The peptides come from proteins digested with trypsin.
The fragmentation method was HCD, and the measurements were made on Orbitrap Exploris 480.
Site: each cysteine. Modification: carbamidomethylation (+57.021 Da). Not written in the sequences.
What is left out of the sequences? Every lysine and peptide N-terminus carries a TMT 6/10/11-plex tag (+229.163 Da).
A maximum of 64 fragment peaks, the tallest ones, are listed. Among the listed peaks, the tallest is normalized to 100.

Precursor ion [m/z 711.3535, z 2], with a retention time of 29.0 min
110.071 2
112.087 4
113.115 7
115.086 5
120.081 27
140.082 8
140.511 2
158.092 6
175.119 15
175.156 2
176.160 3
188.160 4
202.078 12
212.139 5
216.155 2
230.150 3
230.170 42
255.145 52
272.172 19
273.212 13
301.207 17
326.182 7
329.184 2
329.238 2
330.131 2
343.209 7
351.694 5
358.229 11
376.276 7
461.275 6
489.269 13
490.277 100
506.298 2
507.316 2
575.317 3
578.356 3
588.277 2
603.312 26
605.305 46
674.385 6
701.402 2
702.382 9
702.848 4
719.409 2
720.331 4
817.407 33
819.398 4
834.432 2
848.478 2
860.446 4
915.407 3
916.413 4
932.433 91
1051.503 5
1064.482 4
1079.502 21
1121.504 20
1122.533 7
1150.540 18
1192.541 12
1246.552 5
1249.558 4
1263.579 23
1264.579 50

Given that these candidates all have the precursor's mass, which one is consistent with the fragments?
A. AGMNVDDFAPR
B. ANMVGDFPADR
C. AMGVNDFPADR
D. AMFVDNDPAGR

Option A: AGMNVDDFAPR.

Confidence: confident
Peaks accounted for: R-NH3 immonium at 112.087 | F immonium at 120.081 | y(1)-NH3 at 158.092 | y(1) at 175.119 | intact tag at 230.170 | y(2)-NH3 at 255.145 | y(2) at 272.172 | a(1) at 273.212 | b(1) at 301.207 | y(3)-NH3 at 326.182 | int(VDD) at 330.131 | y(3) at 343.209 | b(2) at 358.229 | a(3) at 461.275 | b(3) at 489.269 | y(4) at 490.277 | a(4) at 575.317 | y(5)-NH3 at 588.277 | b(4) at 603.312 | y(5) at 605.305 | a(5) at 674.385 | b(5) at 702.382 | precursor-NH3^2 at 702.848 | y(6) at 720.331 | b(6) at 817.407 | y(7) at 819.398 | b(7)-NH3 at 915.407 | y(8)-NH3 at 916.413 | b(7) at 932.433 | a(8) at 1051.503 | y(9) at 1064.482 | b(8) at 1079.502 | y(10) at 1121.504 | b(9) at 1150.540